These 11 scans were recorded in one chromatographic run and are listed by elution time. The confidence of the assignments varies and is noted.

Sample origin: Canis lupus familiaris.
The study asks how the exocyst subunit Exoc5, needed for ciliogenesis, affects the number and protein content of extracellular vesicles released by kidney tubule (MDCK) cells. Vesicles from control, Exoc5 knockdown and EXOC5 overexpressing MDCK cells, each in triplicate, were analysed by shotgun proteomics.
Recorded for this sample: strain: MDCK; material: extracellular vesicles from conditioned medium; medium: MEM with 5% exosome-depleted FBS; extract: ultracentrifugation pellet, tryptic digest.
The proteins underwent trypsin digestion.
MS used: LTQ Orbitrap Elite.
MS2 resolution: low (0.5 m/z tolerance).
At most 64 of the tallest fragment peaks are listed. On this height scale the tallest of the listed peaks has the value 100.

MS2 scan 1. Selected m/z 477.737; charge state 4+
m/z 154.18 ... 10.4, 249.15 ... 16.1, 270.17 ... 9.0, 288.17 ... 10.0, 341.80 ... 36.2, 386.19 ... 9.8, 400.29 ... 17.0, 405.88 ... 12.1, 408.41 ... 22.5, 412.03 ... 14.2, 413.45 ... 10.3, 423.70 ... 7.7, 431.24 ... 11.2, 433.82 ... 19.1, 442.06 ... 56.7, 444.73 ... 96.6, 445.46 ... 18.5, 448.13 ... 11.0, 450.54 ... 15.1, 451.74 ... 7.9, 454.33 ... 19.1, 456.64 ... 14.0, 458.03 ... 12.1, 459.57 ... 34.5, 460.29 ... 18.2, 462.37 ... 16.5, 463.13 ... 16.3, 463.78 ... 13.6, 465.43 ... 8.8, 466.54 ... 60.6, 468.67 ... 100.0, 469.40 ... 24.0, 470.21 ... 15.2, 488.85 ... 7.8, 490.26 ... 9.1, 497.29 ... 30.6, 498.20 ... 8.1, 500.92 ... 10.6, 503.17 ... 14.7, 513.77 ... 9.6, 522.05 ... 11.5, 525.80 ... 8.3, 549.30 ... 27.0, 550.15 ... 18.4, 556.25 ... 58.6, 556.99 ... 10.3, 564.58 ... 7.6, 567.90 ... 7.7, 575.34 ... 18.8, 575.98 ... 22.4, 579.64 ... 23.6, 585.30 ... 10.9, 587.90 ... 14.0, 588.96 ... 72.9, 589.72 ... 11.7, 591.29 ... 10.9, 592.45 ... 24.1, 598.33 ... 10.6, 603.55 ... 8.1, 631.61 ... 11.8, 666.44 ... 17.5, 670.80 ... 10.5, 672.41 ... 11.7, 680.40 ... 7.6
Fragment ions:
y4 497.29
y6 2+ 341.80
y8 2+ 442.06
y16 3+ 588.96
b5 556.25
b9 2+ 513.77
b10 2+ 549.30
y3 or b4 400.29
y4 M+1 498.20
Top candidate: [Carbamidomethyl]-SPGTRPEDEAEGKPPQR (fair, 65%)

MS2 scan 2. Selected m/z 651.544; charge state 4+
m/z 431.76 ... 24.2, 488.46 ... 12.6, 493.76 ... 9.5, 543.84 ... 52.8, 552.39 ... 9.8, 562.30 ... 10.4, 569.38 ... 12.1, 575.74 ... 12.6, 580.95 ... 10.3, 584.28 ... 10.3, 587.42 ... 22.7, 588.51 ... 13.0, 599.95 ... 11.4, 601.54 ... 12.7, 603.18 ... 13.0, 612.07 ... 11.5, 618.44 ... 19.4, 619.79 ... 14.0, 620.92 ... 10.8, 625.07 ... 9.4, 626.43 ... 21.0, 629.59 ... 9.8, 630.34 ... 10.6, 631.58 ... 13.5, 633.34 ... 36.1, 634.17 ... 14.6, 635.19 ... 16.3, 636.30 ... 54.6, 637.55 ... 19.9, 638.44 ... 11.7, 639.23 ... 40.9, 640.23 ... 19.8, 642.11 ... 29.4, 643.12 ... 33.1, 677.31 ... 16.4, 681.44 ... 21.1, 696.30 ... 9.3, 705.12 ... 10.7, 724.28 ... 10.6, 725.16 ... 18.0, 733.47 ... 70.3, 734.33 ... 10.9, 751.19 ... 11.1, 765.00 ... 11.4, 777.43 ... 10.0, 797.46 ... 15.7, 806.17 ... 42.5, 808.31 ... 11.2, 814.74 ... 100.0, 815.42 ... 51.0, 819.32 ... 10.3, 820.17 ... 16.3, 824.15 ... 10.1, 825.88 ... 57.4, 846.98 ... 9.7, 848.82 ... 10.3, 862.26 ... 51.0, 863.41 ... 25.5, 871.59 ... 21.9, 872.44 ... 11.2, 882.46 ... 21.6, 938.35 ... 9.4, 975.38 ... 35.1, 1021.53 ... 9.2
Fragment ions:
y12 2+ 705.12
y13 2+ 733.47
y14 2+ 814.74
y14 3+ 543.84
y15 2+ 871.59
y17 3+ 643.12
y18 2+ 1021.53
y21 3+ 825.88
b4 562.30
b5 677.31
b7 862.26
b8 975.38
b8 2+ 488.46
b12 2+ or y13-H2O 2+ 724.28
b7 M+1 863.41
Top candidate: KC[Carbamidomethyl]C[Carbamidomethyl]IN[Deamidated]GQIYGDHRDASQNNHSK (firm, 98%)

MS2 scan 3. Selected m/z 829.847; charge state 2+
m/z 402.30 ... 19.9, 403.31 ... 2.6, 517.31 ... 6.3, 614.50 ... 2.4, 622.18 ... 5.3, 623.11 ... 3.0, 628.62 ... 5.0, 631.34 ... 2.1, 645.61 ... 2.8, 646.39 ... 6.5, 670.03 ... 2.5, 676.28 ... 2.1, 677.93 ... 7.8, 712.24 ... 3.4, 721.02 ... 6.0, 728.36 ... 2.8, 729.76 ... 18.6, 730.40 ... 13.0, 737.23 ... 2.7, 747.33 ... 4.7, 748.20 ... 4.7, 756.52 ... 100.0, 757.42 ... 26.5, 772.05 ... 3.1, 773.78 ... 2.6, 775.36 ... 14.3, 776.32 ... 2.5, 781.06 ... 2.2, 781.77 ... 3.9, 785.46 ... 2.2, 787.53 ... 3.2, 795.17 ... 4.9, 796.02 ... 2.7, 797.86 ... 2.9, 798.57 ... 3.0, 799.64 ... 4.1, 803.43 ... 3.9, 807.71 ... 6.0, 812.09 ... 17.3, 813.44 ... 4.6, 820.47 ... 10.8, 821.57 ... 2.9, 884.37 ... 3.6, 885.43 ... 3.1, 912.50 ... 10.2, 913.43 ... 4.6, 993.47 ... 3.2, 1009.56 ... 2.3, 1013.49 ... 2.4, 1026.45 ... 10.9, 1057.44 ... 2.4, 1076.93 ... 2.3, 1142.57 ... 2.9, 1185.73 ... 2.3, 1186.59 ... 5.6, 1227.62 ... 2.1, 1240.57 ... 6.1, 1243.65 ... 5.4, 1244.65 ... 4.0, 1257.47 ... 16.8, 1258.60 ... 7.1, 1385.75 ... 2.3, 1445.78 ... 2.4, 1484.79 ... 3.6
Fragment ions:
y4 402.30
y5 517.31
y6 646.39
y7 775.36
y8 912.50
y9 1026.45
y10 1186.59
y11 1243.65
y13 2+ 729.76
b7 747.33
b8 884.37
b9 1013.49
b10 1142.57
b11 1257.47
y9-NH3 1009.56
y4 M+1 403.31
y7 M+1 776.32
y8 M+1 913.43
y11 M+1 1244.65
b11 M+1 1258.60
Top candidate: AESQGC[Carbamidomethyl]NHEEDAGVR (firm, 99%)

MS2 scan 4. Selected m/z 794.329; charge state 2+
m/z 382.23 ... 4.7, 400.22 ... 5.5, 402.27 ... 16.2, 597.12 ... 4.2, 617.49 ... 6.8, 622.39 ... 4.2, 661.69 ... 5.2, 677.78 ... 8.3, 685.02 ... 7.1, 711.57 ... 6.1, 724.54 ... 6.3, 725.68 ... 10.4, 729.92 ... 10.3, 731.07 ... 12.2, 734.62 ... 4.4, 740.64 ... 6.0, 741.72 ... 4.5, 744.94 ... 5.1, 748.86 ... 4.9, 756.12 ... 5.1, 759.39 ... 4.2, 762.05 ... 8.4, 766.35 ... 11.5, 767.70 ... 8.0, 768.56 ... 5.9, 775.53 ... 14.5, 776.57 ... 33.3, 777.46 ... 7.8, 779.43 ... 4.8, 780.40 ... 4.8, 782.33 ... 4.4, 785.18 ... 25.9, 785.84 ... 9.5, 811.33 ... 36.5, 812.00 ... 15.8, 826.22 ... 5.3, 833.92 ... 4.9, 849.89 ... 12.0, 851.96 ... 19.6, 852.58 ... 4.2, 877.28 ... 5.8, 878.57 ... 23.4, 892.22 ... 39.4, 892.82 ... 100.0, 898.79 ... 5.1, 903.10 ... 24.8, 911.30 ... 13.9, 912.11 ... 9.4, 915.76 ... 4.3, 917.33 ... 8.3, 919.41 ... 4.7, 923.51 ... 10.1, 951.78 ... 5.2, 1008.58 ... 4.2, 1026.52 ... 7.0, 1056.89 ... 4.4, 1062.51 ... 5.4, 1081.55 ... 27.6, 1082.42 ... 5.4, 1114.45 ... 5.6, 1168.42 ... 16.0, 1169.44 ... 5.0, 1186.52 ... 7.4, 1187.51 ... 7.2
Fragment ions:
y7 775.53
y9 1026.52
y11 2+ 622.39
y13 2+ 729.92
y9-H2O 1008.58
b10-H2O 1168.42
y4 or b4 402.27
Top candidate: ESQGC[Carbamidomethyl]NHEEDAGVR (good, 90%)

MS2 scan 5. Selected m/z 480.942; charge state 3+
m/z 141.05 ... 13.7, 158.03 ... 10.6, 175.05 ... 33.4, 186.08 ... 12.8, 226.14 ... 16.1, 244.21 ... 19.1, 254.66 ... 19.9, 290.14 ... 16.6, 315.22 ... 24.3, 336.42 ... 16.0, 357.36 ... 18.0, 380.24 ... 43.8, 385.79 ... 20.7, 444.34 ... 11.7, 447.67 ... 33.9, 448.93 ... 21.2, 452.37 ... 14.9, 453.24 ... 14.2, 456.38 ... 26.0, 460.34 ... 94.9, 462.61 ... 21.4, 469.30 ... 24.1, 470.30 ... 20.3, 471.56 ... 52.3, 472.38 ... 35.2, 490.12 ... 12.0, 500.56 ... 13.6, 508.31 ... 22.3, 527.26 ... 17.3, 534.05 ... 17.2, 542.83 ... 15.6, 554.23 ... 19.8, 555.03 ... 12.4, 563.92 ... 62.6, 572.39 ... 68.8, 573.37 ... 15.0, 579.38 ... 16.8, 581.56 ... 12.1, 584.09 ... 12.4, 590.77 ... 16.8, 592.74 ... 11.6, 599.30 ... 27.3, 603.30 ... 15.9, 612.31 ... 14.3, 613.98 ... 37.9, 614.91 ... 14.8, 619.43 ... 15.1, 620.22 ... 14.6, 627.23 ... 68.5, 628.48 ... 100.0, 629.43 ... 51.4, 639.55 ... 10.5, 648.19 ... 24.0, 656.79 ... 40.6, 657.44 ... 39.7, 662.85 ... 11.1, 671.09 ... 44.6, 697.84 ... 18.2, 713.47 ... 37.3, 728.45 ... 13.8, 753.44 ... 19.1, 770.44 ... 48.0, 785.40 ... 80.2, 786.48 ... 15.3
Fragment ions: none
Top candidate: none found

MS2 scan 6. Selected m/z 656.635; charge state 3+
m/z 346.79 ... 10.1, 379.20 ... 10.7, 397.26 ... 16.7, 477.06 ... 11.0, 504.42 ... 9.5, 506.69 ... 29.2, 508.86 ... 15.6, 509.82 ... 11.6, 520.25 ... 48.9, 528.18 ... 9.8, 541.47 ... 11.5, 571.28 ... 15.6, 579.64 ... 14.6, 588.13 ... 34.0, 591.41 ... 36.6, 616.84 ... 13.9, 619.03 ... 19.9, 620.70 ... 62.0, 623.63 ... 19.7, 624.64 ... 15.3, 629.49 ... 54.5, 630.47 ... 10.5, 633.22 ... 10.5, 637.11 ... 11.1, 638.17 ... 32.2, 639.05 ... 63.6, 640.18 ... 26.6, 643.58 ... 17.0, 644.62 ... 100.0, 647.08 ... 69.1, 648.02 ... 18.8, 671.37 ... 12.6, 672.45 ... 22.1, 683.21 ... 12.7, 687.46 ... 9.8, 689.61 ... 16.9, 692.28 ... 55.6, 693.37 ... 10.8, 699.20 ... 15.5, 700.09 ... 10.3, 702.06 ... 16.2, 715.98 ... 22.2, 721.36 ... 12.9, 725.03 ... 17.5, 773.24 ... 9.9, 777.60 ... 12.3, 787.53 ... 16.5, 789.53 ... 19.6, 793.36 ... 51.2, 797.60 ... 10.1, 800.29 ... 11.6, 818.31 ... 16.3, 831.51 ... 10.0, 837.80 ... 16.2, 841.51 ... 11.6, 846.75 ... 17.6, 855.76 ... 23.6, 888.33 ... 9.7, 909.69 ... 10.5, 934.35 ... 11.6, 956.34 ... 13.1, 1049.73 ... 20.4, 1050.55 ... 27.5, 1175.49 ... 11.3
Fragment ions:
y4 520.25
y5 591.41
y6 692.28
y6 2+ 346.79
y7 793.36
y7 2+ 397.26
b5 571.28
b6 672.45
b9 2+ 506.69
b10 1175.49
b10 2+ 588.13
b11 2+ 639.05
b12 2+ 689.61
b13 2+ 725.03
b13-H2O 2+ 715.98
y6 M+1 693.37
Top candidate: KEPSETPDQYTTADETR (firm, 99%)

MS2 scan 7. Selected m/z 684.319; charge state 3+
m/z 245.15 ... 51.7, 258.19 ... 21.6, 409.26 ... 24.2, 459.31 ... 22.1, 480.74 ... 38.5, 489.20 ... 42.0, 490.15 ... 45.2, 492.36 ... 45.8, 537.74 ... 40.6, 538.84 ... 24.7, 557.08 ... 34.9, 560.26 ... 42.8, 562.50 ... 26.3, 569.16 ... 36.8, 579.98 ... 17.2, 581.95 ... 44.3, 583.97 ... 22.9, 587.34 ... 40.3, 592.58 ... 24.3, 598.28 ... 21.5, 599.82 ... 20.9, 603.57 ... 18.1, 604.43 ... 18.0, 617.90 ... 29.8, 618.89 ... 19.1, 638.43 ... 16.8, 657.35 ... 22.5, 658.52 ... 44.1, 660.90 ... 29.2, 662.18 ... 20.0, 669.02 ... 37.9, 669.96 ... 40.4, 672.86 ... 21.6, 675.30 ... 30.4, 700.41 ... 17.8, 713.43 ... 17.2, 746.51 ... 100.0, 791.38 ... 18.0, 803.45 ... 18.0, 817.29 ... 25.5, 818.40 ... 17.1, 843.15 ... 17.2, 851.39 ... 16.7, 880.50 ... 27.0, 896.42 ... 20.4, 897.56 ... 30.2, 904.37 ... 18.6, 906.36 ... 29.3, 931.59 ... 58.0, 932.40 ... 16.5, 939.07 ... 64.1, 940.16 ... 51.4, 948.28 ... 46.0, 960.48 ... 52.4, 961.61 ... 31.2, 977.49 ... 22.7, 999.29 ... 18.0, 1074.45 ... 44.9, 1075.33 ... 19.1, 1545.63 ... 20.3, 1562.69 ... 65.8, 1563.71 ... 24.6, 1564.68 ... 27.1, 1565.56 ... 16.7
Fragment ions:
y4 2+ 245.15
y7 880.50
y8 977.49
y9 2+ 569.16
y10 2+ 617.90
y12 2+ 746.51
y14 2+ 904.37
y14 3+ 603.57
y16 3+ 660.90
b5 560.26
b6 657.35
b7 2+ 409.26
b9 1074.45
b9 2+ 537.74
b13 1562.69
b16 2+ 939.07
y6-NH3 700.41
y4 or y8 2+ 489.20
b7 or b14 2+ 817.29
b9 M+1 1075.33
b13 M+1 1563.71
Top candidate: ATAC[Carbamidomethyl]RPC[Carbamidomethyl]PC[Carbamidomethyl]PYIDASRR (firm, 99%)

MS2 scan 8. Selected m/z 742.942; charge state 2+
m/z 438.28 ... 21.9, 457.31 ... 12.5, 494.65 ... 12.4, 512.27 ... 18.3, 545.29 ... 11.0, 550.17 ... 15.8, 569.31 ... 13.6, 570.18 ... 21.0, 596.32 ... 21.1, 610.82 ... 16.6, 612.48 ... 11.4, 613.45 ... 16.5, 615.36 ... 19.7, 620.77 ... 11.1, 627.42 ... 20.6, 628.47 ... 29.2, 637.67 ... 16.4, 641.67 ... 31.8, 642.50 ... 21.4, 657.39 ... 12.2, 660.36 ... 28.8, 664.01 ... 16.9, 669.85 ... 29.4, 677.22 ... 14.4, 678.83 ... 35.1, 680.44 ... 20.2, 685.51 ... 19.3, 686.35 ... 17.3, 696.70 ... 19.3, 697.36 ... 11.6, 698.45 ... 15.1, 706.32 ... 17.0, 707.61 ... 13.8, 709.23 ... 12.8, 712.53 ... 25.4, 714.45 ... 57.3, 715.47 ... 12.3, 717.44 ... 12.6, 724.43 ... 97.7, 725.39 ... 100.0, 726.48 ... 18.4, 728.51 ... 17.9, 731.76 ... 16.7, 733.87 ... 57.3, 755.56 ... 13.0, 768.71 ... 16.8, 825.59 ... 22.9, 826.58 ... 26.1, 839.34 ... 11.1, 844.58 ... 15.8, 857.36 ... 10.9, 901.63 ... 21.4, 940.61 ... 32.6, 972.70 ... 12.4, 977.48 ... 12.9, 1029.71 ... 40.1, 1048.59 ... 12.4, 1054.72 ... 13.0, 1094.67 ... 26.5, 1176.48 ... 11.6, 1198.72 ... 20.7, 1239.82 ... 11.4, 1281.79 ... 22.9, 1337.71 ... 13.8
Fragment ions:
y5 641.67
y6 712.53
y7 825.59
y8 940.61
y11 2+ 628.47
y12 2+ 678.83
b5 545.29
b6 660.36
b8 844.58
b9 1029.71
b11 1239.82
precursor-H2O 2+ 733.87
Top candidate: KTSEVDLAK[Carbamidomethyl]PLVK (fair, 75%)

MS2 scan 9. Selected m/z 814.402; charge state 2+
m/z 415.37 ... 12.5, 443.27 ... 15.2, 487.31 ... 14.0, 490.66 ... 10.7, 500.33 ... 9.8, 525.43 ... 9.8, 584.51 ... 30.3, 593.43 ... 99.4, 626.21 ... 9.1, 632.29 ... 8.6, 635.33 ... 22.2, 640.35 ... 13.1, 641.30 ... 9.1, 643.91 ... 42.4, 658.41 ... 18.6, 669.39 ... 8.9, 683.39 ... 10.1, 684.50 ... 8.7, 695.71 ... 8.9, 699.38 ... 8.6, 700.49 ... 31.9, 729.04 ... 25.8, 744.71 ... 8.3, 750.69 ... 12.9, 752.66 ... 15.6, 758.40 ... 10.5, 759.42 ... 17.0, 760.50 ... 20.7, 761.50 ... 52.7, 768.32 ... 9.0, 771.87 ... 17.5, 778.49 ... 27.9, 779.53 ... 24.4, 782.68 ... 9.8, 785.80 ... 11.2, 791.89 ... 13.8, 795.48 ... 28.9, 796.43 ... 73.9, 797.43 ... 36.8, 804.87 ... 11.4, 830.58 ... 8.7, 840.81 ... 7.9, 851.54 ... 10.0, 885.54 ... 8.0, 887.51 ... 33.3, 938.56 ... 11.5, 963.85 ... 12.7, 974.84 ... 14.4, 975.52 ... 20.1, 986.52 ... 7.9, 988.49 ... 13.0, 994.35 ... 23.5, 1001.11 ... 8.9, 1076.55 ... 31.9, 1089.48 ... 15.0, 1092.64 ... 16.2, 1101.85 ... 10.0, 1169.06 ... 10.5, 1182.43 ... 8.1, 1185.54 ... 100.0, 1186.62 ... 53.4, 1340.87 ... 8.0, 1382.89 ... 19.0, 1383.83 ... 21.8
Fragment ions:
y5 487.31
y7 658.41
y8 759.42
y9 830.58
y10 887.51
y13 1185.54
y13 2+ 593.43
y14 2+ 643.91
y15 2+ 700.49
b4 443.27
y7-H2O 640.35
b9-H2O 851.54
a4 415.37
y13 M+1 1186.62
Top candidate: LDITPNSGATGNN[Deamidated]AGPK (fair, 80%); or LDITPNSGATGN[Deamidated]NAGPK (speculative, 10%)
The fragments leave the site open.

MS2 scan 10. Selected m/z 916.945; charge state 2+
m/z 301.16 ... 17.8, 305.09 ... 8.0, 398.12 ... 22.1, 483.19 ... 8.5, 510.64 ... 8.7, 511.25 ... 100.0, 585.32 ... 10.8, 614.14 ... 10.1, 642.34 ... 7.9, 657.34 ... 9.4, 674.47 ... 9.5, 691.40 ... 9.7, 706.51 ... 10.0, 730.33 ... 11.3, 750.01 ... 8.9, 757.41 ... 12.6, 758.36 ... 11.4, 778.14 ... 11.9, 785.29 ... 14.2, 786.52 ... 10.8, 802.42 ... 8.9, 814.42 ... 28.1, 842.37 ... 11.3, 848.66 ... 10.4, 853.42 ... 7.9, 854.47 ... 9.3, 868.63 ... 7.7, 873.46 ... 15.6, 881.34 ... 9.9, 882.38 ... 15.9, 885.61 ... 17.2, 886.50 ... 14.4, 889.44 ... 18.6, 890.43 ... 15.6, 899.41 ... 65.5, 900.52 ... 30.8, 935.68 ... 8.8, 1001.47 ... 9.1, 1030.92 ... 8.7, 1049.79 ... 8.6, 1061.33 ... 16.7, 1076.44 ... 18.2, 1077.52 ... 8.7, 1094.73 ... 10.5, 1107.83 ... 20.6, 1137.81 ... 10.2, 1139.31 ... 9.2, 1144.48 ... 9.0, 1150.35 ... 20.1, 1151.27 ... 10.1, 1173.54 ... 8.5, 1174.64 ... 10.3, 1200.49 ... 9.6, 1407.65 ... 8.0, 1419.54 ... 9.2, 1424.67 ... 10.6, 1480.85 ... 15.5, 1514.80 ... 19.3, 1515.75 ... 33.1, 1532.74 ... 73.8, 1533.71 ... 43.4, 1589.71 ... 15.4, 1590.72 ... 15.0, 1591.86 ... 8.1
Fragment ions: none
Top candidate: none found

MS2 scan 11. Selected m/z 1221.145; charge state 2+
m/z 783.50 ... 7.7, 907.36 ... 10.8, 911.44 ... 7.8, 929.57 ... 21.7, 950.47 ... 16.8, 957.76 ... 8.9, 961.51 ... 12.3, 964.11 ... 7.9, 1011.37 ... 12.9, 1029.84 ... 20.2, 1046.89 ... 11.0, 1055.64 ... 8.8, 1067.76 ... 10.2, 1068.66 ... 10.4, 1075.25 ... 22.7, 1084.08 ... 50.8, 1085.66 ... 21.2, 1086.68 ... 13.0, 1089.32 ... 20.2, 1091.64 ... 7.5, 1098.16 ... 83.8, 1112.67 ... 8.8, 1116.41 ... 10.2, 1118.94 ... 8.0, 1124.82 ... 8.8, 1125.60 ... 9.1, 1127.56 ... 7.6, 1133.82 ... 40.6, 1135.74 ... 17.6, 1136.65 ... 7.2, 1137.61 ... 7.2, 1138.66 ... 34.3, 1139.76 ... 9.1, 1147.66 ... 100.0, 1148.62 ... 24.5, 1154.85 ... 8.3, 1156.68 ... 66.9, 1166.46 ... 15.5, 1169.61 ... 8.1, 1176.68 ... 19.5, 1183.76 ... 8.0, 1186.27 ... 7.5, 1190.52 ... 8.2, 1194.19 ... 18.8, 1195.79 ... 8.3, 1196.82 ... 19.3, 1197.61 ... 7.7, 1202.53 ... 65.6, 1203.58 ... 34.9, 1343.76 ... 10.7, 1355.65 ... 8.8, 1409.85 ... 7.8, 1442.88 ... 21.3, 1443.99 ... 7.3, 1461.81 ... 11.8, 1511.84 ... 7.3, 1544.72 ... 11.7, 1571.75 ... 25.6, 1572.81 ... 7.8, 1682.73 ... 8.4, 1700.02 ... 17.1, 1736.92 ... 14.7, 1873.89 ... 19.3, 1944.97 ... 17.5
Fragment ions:
y8 929.57
y9 1085.66
y11 1343.76
y12 1442.88
y13 1571.75
y14 1700.02
y15 2+ 907.36
y16 2+ 950.47
y18 2+ 1055.64
y19 2+ 1084.08
y20 2+ 1127.56
b12 1355.65
b13 1511.84
b15 1736.92
b16 1873.89
b17 1944.97
b19 2+ 1098.16
b20 2+ 1147.66
y8-H2O 911.44
y9-H2O 1067.76
y9-NH3 1068.66
b17-H2O 2+ 964.11
y9 M+1 1086.68
y12 M+1 1443.99
y13 M+1 1572.81
Top candidate: WSGPLSLQEVEERPQHALHVK at M+1 (firm, 99%)